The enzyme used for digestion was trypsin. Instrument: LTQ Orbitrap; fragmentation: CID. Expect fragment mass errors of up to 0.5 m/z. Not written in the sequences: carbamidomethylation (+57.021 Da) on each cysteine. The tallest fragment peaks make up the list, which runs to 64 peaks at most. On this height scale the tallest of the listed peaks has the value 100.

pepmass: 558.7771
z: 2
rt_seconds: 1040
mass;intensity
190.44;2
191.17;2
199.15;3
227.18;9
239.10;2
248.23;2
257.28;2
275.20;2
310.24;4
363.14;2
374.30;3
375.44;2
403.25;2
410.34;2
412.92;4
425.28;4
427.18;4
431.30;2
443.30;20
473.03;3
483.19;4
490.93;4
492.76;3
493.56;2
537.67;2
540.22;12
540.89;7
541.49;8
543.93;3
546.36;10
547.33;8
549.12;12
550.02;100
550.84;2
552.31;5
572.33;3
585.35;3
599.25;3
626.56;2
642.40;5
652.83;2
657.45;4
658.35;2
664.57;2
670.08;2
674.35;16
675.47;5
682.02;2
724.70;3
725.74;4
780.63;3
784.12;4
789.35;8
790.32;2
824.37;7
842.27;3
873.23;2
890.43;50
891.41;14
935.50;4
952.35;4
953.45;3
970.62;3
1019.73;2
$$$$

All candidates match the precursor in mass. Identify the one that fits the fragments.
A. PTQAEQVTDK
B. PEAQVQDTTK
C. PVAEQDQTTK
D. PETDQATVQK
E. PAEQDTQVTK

Answer: D

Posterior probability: 99%
Peak assignments:
| m/z | ion |
|---|---|
| 275.20 | y2 |
| 374.30 | y3 |
| 546.36 | y5 |
| 674.35 | y6 |
| 789.35 | y7 |
| 890.43 | y8 |
| 227.18 | b2 |
| 443.30 | b4 |
| 642.40 | b6 |
| 970.62 | b9 |
| 257.28 | y2-H2O |
| 657.45 | y6-NH3 |
| 310.24 | b3-H2O |
| 425.28 | b4-H2O |
| 824.37 | b8-H2O |
| 952.35 | b9-H2O |
| 199.15 | a2 |
| 550.02 | parent-H2O 2+ |
| 675.47 | y6 isotope |
| 790.32 | y7 isotope |
| 891.41 | y8 isotope |